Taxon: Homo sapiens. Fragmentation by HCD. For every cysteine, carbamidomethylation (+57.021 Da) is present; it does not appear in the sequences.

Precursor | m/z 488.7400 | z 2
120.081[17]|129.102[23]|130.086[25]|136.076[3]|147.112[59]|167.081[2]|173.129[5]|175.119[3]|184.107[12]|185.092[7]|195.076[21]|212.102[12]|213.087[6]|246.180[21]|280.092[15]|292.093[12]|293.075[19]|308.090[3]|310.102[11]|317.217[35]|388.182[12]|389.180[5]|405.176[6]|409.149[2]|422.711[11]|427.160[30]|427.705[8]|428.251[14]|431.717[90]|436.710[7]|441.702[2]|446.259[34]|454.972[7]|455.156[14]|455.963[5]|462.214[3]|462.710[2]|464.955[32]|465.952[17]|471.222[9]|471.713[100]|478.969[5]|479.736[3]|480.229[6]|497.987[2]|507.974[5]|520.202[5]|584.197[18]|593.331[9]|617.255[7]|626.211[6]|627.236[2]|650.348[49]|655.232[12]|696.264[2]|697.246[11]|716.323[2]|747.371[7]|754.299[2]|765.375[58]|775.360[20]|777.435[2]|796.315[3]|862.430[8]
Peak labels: y1 +K = 147.112; y2 +V = 246.180; y3 +A = 317.217; y4 +E = 446.259; y5 +F = 593.331; y6 +G = 650.348; y7 +D = 765.375; y8 +P = 862.430; y8++ = 431.717; b2 +NP = 212.102; y1-H2O = 129.102; y1-NH3 = 130.086; y4-H2O = 428.251; y7-H2O = 747.371; y8-H2O++ = 422.711; b2-NH3 = 195.076; b3-NH3 = 310.102; a2 = 184.107; prec-H2O++ = 479.736; prec-NH3++ = 480.229; int(PD-CO) = 185.092; int(PD) = 213.087; int(GFEA) = 405.176; int(PDGFEA) = 617.255; imm. F = 120.081
Candidate peptides:
1. NPDGFEAVK, 0.99
Molecular formula: C43H65N11O15
Calculated mass: 975.4662 Da
Matched intensity: 57%
Bond coverage: 8 of 8
From protein: Carboxypeptidase M (CPM, P14384)
Residues: 126-134
Taxon: Homo sapiens